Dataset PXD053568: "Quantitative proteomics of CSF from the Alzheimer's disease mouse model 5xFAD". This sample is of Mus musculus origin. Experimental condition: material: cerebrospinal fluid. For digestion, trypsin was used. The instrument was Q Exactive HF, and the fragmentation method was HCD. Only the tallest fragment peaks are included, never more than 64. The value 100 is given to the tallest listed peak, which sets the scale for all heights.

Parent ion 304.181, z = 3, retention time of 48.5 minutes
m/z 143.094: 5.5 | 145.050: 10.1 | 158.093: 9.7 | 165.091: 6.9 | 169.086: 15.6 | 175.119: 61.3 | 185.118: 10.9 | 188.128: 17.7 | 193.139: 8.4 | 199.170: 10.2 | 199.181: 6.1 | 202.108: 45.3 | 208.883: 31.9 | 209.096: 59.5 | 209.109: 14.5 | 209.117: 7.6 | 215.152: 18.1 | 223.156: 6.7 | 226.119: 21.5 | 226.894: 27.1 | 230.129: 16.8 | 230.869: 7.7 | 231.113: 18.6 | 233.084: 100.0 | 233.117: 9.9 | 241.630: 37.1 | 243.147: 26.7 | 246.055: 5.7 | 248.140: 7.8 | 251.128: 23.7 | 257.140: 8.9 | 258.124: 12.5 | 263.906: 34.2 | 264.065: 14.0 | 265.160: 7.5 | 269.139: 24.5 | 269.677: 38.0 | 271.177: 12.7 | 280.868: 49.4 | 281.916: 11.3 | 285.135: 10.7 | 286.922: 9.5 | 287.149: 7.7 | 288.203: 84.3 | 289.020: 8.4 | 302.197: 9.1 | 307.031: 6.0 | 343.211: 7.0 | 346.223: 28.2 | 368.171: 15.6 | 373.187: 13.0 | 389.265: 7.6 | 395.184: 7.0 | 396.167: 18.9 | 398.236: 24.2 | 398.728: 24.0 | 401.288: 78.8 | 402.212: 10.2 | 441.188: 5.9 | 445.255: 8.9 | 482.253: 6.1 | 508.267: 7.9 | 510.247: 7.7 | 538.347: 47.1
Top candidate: PQFHILR
Probability correct: 98%
Calculated mass: 909.5185 Da
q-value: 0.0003
Protein: A disintegrin and metalloproteinase with thrombospondin motifs 1 (Adamts1, P97857)
Protein positions: 189-195
Species: Mus musculus
Order taken from the database: P1-Q2
Explained peaks: 158.09 = y1-NH3 | 175.12 = y1 | 226.12 = b2 | 269.68 = y4²⁺ | 271.18 = y2-NH3 | 288.20 = y2 | 343.21 = y5²⁺ | 373.19 = b3 | 398.73 = y6-NH3²⁺ | 401.29 = y3 | 482.25 = a4 | 510.25 = b4 | 538.35 = y4